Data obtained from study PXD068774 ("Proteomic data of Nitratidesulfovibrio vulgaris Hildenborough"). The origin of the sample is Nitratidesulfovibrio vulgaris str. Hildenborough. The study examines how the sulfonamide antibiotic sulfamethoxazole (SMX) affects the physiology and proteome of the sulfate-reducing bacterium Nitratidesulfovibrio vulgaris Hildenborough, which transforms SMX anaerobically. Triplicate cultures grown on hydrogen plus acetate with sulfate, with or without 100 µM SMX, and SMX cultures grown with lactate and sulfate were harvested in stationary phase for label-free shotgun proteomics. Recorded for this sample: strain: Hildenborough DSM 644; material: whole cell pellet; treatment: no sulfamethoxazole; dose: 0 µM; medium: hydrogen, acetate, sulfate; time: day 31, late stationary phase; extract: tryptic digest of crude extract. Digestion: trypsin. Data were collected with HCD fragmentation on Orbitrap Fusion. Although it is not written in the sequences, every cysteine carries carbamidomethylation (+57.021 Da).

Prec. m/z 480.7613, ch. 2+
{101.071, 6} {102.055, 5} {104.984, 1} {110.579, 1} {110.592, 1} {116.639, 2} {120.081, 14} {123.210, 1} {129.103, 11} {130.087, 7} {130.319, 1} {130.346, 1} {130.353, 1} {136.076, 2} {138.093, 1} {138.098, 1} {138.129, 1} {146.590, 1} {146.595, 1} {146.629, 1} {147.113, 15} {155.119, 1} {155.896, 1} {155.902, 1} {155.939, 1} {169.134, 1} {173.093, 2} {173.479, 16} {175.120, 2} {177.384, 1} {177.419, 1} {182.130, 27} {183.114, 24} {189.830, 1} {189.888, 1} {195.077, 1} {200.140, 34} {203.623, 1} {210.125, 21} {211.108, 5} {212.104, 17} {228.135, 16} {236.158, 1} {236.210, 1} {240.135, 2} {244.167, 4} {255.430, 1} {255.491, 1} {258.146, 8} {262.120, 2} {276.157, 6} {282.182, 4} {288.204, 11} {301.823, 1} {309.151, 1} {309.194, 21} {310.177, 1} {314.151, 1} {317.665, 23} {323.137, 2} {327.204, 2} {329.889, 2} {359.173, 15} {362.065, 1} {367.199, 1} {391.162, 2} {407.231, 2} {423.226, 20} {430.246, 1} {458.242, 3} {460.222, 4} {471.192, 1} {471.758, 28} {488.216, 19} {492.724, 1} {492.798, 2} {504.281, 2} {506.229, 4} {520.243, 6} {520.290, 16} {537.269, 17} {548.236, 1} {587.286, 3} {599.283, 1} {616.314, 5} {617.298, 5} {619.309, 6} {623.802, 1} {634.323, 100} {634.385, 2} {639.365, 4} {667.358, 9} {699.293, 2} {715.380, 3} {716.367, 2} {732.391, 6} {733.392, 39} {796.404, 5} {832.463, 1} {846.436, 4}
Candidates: {"QVVPNFEK": 0.99}
Error: +0.4 ppm
Matched intensity: 73%
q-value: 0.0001
Precursor neutral mass: 959.508 Da
Residues the ladder does not order: none
Fragment ions: 147.113 = y1 | 276.157 = y2 | 423.226 = y3 | 537.269 = y4 | 634.323 = y5 | 317.665 = y5++ | 733.392 = y6 | 367.199 = y6++ | 832.463 = y7 | 228.135 = b2 | 327.204 = b3 | 129.103 = y1-H2O | 130.087 = y1-NH3 | 258.146 = y2-H2O | 520.243 = y4-NH3 | 616.314 = y5-H2O | 617.298 = y5-NH3 | 309.151 = y5-NH3++ | 715.380 = y6-H2O | 716.367 = y6-NH3 | 210.125 = b2-H2O | 211.108 = b2-NH3 | 309.194 = b3-H2O | 310.177 = b3-NH3 | 407.231 = b4-NH3 | 520.290 = b5-H2O | 667.358 = b6-H2O | 796.404 = b7-H2O | 101.071 = a1 | 200.140 = a2 | 471.758 = p-H2O++ | 212.104 = int PN | 262.120 = int NF | 359.173 = int PNF | 391.162 = int NFE | 458.242 = int VPNF | 488.216 = int PNFE | 102.055 = immonium E | 120.081 = immonium F